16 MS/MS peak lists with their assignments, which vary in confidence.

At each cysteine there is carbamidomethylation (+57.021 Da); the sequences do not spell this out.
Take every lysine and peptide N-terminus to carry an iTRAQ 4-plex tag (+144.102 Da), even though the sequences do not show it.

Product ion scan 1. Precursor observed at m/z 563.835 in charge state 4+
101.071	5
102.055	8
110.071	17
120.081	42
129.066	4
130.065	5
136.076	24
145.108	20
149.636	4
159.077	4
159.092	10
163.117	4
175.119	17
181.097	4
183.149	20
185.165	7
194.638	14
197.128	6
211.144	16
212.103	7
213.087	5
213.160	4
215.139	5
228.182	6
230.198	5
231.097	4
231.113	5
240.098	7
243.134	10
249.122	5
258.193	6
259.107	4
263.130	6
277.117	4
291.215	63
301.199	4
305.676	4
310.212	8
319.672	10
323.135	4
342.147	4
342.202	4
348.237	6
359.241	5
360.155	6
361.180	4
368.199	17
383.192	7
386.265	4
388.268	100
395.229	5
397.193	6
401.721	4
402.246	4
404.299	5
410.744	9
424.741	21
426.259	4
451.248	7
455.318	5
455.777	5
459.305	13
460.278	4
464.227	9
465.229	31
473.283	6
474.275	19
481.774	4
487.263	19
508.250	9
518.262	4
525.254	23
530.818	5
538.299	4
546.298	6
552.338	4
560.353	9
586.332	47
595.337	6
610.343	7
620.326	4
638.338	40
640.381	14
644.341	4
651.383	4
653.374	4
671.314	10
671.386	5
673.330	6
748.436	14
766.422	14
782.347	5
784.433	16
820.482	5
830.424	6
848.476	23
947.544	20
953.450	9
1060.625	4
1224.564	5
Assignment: unassigned

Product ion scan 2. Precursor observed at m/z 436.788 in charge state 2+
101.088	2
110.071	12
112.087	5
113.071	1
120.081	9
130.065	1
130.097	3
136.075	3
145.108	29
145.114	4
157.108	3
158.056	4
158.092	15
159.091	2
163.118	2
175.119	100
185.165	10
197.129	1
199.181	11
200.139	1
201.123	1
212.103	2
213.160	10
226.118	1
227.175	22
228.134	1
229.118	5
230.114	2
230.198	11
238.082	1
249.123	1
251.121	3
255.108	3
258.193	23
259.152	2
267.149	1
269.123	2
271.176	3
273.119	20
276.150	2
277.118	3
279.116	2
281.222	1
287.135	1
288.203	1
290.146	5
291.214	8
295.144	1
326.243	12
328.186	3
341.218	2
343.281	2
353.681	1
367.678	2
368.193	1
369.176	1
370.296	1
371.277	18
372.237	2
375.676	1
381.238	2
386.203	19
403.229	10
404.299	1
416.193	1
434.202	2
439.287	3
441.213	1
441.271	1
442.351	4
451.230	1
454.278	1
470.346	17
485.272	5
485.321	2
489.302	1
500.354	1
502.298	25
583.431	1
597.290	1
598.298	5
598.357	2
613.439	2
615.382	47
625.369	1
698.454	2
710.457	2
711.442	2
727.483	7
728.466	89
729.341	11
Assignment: none found

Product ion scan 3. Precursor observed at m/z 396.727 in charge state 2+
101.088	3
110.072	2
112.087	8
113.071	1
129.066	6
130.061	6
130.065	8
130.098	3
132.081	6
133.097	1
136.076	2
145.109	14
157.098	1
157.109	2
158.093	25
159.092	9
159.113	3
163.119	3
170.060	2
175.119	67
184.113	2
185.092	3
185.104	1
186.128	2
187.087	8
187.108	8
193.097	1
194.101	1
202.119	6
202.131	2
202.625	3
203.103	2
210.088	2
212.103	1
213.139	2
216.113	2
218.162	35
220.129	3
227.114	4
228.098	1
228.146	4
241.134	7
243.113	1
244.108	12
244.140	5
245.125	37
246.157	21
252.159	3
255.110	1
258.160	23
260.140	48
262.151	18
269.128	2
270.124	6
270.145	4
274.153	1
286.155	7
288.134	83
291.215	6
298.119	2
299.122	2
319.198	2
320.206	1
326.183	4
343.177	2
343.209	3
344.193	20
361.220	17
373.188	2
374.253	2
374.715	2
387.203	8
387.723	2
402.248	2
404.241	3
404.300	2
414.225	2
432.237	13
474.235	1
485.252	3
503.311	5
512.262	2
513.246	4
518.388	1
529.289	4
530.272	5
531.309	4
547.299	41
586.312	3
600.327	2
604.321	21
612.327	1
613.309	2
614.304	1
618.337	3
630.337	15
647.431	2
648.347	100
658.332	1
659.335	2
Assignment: unidentified

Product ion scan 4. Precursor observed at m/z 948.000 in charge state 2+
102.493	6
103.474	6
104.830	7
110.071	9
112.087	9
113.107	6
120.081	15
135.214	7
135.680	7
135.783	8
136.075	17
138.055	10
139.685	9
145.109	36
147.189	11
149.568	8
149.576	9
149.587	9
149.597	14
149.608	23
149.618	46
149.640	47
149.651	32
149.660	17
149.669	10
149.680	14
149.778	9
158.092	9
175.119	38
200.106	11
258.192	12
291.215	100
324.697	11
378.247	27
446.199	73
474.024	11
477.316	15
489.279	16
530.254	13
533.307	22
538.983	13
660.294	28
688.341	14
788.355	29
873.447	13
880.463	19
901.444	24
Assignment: no confident match

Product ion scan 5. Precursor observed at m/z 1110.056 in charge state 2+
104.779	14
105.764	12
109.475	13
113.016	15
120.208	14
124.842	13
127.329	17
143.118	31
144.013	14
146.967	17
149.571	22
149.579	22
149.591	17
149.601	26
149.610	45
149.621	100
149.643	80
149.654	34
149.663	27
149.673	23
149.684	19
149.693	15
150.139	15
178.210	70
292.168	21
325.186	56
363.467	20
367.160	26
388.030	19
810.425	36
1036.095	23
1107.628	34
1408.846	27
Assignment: unidentified

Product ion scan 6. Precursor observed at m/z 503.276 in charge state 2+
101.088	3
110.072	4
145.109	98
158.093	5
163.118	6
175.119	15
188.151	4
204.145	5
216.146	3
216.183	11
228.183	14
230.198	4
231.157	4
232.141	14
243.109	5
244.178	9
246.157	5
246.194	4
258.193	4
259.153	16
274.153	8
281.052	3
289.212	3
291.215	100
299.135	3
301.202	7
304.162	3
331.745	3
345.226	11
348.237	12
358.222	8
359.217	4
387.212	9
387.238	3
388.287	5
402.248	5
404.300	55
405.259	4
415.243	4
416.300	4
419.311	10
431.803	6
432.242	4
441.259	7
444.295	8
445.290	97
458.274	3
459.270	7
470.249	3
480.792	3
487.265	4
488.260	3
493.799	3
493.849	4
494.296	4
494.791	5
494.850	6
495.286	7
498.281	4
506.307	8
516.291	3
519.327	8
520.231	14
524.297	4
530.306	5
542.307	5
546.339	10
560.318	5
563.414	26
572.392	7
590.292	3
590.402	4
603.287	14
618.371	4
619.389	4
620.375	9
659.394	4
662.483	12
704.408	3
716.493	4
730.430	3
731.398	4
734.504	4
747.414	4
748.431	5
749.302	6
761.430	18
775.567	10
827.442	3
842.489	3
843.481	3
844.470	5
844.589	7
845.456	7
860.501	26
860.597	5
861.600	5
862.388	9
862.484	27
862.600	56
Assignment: no reliable match

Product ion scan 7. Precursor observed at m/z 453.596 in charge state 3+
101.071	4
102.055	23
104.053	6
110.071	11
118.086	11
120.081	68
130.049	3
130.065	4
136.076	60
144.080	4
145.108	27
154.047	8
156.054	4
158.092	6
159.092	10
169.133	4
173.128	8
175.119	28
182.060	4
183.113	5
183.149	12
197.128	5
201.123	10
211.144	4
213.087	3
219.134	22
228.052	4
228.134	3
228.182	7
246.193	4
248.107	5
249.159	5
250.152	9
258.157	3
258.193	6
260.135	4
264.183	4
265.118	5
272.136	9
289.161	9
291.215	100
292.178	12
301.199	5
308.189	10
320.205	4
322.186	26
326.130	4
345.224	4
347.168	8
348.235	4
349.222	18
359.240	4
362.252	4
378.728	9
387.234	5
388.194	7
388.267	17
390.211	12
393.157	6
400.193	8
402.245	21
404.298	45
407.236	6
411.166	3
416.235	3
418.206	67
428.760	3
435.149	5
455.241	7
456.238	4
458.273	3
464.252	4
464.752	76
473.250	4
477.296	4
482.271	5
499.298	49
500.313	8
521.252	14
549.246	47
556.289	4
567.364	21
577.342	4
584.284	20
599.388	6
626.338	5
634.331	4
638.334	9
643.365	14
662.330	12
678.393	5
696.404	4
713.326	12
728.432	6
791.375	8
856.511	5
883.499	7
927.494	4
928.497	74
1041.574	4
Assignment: no reliable match

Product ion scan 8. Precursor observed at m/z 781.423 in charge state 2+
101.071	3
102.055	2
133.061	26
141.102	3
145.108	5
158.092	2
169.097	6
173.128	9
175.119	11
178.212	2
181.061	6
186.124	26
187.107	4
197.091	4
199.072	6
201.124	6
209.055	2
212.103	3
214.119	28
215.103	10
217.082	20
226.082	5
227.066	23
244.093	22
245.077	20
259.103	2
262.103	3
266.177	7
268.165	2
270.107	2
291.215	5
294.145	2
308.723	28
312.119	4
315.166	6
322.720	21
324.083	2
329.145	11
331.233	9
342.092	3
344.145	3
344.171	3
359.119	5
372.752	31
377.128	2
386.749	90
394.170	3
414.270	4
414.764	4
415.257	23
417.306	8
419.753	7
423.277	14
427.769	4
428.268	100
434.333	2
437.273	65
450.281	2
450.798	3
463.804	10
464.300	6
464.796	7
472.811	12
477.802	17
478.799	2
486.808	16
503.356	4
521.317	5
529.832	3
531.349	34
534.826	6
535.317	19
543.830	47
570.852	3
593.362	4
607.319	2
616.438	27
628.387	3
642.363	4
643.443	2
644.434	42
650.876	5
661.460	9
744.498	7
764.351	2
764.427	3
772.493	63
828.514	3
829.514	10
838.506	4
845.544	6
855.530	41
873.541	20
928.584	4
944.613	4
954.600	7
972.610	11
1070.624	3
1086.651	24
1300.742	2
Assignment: unknown

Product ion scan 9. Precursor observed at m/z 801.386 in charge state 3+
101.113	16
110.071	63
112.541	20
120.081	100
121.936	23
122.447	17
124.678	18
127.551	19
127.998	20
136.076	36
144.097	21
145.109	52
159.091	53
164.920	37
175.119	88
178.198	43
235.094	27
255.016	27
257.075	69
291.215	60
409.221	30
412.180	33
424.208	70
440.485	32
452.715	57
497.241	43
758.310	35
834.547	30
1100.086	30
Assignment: unknown

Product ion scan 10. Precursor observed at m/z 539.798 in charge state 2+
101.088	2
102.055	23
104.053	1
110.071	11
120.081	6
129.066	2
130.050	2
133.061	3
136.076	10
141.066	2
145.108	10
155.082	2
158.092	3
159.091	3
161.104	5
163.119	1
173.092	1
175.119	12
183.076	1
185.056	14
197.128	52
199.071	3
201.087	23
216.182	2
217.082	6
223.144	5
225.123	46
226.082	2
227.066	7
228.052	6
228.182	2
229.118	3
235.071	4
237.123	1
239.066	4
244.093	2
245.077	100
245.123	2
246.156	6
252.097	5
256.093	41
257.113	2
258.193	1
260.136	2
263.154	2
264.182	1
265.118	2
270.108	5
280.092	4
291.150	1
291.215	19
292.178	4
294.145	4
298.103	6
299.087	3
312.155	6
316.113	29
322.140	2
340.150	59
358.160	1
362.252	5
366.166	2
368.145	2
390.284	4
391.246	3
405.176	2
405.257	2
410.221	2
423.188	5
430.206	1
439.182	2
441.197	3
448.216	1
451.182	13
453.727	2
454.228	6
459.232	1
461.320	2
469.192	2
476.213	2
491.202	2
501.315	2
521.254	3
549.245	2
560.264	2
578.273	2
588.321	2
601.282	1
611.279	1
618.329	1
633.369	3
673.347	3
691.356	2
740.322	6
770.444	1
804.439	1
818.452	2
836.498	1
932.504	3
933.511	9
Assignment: no reliable match

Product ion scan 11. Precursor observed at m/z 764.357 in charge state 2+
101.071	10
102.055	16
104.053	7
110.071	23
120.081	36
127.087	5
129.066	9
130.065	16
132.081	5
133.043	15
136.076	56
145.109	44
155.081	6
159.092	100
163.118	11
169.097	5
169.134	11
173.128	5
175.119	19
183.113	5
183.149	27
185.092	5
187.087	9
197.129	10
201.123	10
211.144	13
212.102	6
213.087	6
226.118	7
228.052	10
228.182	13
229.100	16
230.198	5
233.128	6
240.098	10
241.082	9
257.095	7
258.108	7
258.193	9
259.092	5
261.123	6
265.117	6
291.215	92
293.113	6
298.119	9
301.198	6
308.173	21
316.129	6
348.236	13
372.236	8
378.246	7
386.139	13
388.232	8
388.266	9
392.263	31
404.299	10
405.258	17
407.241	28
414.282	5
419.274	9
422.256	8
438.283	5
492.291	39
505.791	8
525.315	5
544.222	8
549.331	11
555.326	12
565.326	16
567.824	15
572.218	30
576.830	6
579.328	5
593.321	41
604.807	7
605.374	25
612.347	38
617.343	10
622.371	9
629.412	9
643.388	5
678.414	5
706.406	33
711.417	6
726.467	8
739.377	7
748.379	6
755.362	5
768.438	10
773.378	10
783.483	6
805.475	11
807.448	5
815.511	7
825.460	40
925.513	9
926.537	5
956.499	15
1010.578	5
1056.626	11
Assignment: unassigned

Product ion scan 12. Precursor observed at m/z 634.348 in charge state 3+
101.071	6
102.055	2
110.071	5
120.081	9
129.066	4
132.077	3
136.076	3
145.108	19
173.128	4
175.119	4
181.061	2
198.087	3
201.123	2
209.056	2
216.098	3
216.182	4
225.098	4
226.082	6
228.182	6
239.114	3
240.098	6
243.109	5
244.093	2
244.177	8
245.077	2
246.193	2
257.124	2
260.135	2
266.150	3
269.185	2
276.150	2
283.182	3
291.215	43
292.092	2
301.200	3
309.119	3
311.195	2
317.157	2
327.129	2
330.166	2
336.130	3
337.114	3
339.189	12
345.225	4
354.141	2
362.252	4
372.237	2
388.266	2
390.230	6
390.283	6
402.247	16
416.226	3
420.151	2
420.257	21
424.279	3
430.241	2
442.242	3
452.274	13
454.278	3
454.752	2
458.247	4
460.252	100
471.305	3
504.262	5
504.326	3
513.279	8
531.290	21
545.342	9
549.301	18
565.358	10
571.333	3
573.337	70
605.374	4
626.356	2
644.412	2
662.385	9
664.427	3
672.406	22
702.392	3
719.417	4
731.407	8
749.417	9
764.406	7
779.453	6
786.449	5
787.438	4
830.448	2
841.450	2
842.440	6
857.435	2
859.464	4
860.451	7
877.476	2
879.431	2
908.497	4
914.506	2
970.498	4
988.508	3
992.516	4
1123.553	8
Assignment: EGLSNQLRVQTEINR
Reliability: 25%
Matched peaks: 101.07: Imm-Q, 102.06: Imm-E, 145.11: cleaved tag, 175.12: y1, 266.15: y4^2, 402.25: y3, 430.24: y7^2, 513.28: b4-H2O, 531.29: b4, 571.33: b9^2, 626.36: b10-H2O^2, 841.45: y7-H2O, 842.44: y7-NH3, 859.46: y7

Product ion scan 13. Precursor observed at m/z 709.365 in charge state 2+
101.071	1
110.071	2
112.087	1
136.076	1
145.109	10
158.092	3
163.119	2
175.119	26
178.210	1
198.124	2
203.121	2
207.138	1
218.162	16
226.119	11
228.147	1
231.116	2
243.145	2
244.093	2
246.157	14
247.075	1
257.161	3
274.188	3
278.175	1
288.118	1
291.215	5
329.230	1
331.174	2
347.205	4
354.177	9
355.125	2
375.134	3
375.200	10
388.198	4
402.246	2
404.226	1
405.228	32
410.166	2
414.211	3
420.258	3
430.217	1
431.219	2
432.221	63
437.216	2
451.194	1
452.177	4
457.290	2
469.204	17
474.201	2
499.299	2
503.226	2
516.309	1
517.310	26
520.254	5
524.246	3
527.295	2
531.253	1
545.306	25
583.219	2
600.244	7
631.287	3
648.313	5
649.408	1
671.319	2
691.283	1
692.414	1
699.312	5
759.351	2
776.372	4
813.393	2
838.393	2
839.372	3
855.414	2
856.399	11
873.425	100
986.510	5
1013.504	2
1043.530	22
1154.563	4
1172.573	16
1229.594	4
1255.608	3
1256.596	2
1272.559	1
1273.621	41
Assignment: unidentified

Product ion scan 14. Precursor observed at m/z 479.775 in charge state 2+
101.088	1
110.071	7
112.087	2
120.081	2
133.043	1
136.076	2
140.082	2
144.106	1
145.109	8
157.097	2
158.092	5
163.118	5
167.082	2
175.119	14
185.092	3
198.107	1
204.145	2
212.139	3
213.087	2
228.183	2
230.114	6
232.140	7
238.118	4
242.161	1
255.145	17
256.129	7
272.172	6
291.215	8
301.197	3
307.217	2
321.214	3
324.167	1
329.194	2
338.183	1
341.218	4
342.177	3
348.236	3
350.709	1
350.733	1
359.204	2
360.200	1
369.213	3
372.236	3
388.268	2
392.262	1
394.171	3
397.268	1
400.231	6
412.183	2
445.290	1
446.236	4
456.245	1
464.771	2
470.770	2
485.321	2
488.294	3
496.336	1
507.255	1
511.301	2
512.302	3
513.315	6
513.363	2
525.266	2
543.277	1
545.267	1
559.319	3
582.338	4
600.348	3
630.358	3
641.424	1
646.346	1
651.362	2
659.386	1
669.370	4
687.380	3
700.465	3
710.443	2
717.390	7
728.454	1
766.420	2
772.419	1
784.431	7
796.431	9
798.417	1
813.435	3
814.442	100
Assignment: PSAISSPR
Reliability: 90%
Backbone bonds with an ion: 7 of 7 | Residues the ladder does not order: none
Matched peaks: 112.09: Imm-R-NH3, 145.11: cleaved tag, 158.09: y1-NH3, 175.12: y1, 242.16: b1, 255.15: y2-NH3, 272.17: y2, 301.20: a2, 329.19: b2, 342.18: y3-NH3, 359.20: y3, 372.24: a3, 400.23: b3, 446.24: y4, 470.77: prec-H2O^2, 485.32: a4, 513.32: b4, 559.32: y5, 582.34: b5-H2O, 600.35: b5, 630.36: y6, 659.39: a6, 669.37: b6-H2O, 687.38: b6, 717.39: y7, 766.42: b7-H2O, 784.43: b7

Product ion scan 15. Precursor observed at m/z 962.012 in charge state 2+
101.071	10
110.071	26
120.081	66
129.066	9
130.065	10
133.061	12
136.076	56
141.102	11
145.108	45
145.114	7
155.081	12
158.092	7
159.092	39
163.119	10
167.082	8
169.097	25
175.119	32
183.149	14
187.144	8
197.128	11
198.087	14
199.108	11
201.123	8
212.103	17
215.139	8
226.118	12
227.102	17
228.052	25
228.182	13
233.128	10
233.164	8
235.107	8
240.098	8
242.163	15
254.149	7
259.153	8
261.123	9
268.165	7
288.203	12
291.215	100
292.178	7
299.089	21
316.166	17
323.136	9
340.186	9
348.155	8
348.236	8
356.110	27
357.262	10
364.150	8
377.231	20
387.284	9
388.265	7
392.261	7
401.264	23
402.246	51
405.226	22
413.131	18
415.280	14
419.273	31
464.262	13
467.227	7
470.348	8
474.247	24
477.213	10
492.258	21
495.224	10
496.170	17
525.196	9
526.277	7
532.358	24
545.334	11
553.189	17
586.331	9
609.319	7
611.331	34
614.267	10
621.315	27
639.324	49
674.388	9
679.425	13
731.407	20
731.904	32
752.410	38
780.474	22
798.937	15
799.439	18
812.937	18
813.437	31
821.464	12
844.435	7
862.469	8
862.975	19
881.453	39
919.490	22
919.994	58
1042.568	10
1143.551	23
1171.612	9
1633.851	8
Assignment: not identified

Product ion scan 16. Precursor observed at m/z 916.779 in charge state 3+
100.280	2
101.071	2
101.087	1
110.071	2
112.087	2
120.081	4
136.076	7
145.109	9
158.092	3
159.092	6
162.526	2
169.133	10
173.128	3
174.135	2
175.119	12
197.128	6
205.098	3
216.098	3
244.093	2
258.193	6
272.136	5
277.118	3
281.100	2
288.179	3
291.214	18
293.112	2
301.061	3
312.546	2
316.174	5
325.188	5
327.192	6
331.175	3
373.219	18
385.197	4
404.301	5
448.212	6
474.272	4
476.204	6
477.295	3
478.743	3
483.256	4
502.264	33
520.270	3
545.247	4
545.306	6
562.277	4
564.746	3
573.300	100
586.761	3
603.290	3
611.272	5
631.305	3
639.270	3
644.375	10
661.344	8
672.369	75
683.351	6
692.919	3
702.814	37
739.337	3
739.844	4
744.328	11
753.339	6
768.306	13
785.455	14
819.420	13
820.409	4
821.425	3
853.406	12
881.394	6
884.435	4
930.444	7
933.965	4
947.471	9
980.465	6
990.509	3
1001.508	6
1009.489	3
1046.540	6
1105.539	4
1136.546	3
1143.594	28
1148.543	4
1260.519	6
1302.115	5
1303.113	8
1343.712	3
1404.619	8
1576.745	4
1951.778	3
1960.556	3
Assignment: no peptide assigned

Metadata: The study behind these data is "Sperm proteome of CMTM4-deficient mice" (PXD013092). Taxon: Mus musculus. The proteins had been digested by trypsin. Instrument = Q Exactive.